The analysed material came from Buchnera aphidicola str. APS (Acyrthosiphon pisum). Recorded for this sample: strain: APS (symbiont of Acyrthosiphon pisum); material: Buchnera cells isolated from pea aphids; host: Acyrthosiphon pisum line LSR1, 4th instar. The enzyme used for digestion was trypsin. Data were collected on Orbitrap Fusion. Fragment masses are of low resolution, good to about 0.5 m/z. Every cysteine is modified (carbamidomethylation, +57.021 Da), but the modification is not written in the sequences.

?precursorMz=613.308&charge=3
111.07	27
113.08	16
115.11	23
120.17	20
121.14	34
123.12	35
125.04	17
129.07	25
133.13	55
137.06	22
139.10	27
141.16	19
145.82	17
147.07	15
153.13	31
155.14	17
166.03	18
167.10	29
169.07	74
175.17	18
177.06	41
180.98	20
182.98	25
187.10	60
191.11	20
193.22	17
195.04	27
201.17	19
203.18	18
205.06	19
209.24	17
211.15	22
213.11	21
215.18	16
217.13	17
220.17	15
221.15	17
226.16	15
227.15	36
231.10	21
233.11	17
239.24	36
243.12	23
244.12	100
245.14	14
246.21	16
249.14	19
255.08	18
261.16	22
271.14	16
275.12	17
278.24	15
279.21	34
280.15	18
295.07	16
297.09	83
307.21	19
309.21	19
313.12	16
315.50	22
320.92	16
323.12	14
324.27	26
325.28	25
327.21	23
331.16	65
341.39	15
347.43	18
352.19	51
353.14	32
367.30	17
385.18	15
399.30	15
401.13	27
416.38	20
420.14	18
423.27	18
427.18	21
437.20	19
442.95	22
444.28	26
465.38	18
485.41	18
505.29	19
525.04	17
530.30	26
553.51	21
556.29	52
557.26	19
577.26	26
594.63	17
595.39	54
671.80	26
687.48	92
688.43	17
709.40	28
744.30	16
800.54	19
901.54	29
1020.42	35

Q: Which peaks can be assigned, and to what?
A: y1 = 147.07; a2 = 177.06; b2-H2O = 187.10; b2 = 205.06; y2 = 244.12; a3 = 324.27; b3 = 352.19; b4 = 465.38; y4 = 485.41; y5 = 556.29; y5 13C = 557.26; y6 or y12^2+ = 687.48; b6 = 709.40; y7 = 800.54; y8 = 901.54

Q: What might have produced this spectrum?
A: M[+15.9949]GFIEDVETIMAQIPK
How sure: 0.99